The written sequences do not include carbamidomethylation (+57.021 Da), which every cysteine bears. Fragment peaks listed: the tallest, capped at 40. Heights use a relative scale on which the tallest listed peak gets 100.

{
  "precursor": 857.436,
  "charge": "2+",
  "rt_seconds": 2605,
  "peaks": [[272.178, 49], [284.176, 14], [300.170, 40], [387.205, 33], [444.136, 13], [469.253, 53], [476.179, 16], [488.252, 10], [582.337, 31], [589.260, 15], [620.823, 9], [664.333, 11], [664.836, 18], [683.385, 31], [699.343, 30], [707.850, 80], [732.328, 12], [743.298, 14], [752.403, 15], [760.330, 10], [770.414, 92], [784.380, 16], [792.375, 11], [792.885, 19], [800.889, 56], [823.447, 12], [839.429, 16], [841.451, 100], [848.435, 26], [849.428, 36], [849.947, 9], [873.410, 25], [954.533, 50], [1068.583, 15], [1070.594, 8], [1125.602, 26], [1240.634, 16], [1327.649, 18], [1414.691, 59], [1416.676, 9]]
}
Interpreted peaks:
- y(8), 841.45
- y(7), 770.41
- y(14)^2+, 707.85
- y(14), 1414.69
- y(15)^2+, 800.89
- y(4), 469.25
- y(9), 954.53
- a(2), 272.18
- b(2), 300.17
- b(3), 387.21
- y(5), 582.34
- y(6), 683.39
- y(14)-17^2+, 699.34
- y(11), 1125.60
- precursor-18^2+, 848.44
- b(8), 873.41
- y(13), 1327.65
- b(15)^2+, 784.38
- internal-WSSD, 476.18
- y(12), 1240.63
- y(10), 1068.58
- y(7)-18, 752.40
- b(5), 589.26
- b(7)-17, 743.30
- y(2), 284.18
- a(7), 732.33
- y(8)-18, 823.45
- y(13)^2+, 664.33
- y(15)-17^2+, 792.38
- b(7), 760.33
- y(12)^2+, 620.82
Assignment: IWSSDGNLASTLGQHK
Chance of being right: 99%
Elemental formula: C74H116N22O25
Monoisotopic mass: 1712.8482 Da
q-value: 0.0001
Precursor neutral mass: 1712.857 Da
Residues the ladder does not order: G13-Q14

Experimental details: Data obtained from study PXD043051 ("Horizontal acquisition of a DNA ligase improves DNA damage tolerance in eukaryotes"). The sample was taken from Adineta vaga. Recorded for this sample: material: whole animal soluble protein extract. Proteins were subjected to digestion with trypsin. Recorded on timsTOF Pro.